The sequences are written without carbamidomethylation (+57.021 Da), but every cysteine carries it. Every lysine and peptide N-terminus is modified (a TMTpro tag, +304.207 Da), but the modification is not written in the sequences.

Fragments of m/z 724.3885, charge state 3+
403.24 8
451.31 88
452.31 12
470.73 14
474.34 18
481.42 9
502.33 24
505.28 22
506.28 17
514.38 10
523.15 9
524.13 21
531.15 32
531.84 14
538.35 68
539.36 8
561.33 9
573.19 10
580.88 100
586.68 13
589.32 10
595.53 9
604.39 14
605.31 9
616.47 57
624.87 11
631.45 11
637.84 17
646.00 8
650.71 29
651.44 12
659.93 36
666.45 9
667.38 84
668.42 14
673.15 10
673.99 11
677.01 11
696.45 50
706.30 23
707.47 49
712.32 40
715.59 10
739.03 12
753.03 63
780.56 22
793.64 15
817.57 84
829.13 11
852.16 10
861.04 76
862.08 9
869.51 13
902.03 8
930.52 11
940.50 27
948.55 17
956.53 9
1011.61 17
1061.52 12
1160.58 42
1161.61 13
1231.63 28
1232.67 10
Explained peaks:
y1 451.31
y2 538.35
y3 667.38
y4 780.56
y5 940.50
y5++ 470.73
y6 1011.61
b6 948.55
b7 1061.52
b7++ 531.15
b8 1160.58
b8++ 580.88
b9 1231.63
b9++ 616.47
b10++ 696.45
b11++ 753.03
b12++ 817.57
b13++ 861.04
y1 iso1 452.31
y2 iso1 539.36
y3 iso1 668.42
b8 iso1 1161.61
b9 iso1 1232.67
First choice: GEDVDQLVACIESK
Confidence: firm, 99%
Mods: only the fixed ones
Elemental formula: C80[13C]14H157N19[15N]4O32S
Theoretical neutral mass: 2170.1437 Da
Precursor error: -0.0 ppm
Intensity explained: 61%
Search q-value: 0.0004
Residues the ladder does not order: G1-Q6

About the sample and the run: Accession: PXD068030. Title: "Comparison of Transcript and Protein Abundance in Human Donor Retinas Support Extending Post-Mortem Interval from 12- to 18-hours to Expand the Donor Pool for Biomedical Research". The sample is from Homo sapiens. Conditions of this sample: material: retina (macular punch inferior to fovea); mixed in multiplex: post-mortem interval 12 h and 18 h, 7 donors; fraction: high pH fraction 22% acetonitrile. Digest: trypsin. Instrument: Orbitrap Eclipse (fragmentation by CID). Fragment m/z values are accurate only to about 0.5.